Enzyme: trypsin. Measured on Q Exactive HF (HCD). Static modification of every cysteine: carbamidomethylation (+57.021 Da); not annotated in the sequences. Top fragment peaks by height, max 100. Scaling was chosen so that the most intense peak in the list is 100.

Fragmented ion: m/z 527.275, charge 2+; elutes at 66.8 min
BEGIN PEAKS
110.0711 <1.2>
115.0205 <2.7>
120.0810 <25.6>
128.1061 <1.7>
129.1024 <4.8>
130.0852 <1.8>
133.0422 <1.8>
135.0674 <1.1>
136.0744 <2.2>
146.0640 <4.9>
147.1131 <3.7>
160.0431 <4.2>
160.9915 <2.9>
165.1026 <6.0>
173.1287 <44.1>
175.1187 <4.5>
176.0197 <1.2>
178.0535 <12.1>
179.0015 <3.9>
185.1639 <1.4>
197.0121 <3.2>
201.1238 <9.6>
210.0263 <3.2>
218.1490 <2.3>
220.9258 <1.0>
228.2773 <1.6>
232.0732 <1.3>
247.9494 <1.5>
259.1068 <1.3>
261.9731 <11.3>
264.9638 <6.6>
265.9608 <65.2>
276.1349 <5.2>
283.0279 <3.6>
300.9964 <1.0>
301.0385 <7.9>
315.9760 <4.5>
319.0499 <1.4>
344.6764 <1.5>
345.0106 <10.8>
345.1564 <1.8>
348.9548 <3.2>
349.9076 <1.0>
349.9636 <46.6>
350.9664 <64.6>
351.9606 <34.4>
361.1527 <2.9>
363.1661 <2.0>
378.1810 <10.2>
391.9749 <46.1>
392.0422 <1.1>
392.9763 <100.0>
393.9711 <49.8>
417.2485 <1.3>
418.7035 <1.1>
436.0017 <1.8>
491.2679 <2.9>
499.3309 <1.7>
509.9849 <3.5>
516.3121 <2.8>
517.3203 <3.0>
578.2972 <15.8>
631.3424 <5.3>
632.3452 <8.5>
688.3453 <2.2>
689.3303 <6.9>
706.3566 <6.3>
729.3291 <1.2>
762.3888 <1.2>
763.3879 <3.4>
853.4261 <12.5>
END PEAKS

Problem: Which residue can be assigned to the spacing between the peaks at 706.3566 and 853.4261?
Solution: A difference of 147.0695 is observed; it matches phenylalanine (F), residue mass 147.0684.

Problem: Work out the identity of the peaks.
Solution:
Imm-F: 120.0810
y(1)-H2O: 129.1024
y(1)-NH3: 130.0852
Imm-C(cam): 133.0422
y(1): 147.1131
a(2): 173.1287
b(2): 201.1238
y(2): 218.1490
y(6)-H2O 2+: 344.6764
internal FQS-H2O: 345.1564
y(3)-NH3: 361.1527
internal FQS: 363.1661
y(3): 378.1810
y(7)-NH3 2+: 418.7035
y(4): 491.2679
y(5): 578.2972
y(6)-H2O: 688.3453
y(6)-NH3: 689.3303
y(6): 706.3566
y(7): 853.4261

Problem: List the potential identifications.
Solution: SIFQSICAK - 99%